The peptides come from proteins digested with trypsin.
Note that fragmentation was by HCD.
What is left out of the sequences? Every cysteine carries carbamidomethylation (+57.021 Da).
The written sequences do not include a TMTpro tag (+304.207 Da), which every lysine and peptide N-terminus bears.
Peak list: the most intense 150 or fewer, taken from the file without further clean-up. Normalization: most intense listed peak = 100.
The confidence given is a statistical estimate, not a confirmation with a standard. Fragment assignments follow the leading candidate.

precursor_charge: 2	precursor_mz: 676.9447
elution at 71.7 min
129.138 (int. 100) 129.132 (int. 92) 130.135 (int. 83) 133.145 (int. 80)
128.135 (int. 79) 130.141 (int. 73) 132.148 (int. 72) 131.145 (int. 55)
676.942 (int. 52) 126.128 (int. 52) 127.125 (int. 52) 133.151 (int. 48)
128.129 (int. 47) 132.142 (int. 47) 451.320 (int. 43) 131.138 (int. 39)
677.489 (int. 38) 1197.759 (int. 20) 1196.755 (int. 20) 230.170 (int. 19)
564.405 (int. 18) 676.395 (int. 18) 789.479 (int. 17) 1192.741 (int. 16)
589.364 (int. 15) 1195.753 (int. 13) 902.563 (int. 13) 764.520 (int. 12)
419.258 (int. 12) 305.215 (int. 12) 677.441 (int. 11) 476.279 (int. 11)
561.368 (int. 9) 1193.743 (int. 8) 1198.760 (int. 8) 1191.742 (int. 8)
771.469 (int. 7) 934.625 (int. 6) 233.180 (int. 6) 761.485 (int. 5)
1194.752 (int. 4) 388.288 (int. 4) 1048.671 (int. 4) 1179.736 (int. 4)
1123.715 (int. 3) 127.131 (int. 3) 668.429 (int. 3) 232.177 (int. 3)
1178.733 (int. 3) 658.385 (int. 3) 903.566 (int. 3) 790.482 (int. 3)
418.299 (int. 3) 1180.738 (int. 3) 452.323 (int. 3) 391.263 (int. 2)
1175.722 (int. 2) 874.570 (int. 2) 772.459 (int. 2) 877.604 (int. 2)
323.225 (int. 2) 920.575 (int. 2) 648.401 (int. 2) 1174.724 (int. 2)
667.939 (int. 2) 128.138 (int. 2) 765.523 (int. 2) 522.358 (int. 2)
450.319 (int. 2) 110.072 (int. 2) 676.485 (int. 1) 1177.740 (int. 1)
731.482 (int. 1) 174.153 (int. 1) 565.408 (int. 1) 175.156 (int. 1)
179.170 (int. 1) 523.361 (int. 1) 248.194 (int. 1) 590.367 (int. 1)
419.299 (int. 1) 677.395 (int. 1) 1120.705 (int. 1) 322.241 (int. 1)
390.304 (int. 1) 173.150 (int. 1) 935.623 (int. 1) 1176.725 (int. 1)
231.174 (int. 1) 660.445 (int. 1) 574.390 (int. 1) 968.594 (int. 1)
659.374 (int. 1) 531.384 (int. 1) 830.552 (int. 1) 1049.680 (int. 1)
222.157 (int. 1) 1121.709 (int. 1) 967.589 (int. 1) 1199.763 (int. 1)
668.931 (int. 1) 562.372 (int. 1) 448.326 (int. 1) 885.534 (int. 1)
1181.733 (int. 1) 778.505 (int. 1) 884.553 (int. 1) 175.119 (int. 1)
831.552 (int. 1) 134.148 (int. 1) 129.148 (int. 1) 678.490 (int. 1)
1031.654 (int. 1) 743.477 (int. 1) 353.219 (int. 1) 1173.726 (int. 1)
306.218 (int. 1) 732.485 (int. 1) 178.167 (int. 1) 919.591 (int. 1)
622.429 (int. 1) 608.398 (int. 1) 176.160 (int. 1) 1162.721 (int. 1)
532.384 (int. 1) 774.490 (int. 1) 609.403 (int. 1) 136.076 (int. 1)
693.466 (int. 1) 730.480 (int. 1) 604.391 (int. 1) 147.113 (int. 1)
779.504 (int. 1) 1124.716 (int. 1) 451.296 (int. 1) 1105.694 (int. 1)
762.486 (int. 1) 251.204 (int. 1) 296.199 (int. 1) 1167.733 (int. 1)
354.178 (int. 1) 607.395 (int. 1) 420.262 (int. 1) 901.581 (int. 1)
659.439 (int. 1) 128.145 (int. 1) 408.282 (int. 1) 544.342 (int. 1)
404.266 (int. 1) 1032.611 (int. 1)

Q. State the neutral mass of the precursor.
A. 1351.875 Da, which is the difference m/z − 1.00728 multiplied by 2.

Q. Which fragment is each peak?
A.
  126.128 reporter ion
  127.125 reporter ion
  127.131 reporter ion
  128.129 reporter ion
  128.135 reporter ion
  128.138 reporter ion
  129.132 reporter ion
  129.138 reporter ion
  130.135 reporter ion
  130.141 reporter ion
  131.138 reporter ion
  131.145 reporter ion
  132.142 reporter ion
  132.148 reporter ion
  133.145 reporter ion
  133.151 reporter ion
  134.148 reporter ion
  305.215 whole tag
  306.218 whole tag M+1
  391.263 a1
  419.258 b1
  420.262 b1 M+1
  451.320 y1
  452.323 y1 M+1
  476.279 b2
  561.368 a3
  562.372 a3 M+1
  564.405 y2
  565.408 y2 M+1
  589.364 b3
  590.367 b3 M+1
  658.385 b4-H2O
  659.374 b4-NH3
  667.939 prec-H2O 2+
  668.429 prec-NH3 2+
  668.931 prec-NH3 2+ M+1
  676.942 prec 2+
  677.441 prec 2+ M+1
  761.485 a5
  762.486 a5 M+1
  764.520 y4
  765.523 y4 M+1
  771.469 b5-H2O
  772.459 b5-NH3
  789.479 b5
  790.482 b5 M+1
  874.570 a6
  877.604 y5
  884.553 b6-H2O
  885.534 b6-NH3
  902.563 b6
  903.566 b6 M+1
  934.625 y6
  935.623 y6 M+1

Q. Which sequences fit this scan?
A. NGLSLLK, high, 95%

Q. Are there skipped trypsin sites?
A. No, none.

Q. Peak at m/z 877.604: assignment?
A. Ion y5 is the peak at m/z 877.604: the last 5 residues (LSLLK), charge 1+.

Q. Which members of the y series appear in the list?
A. y1, y2, y4, y5 and y6.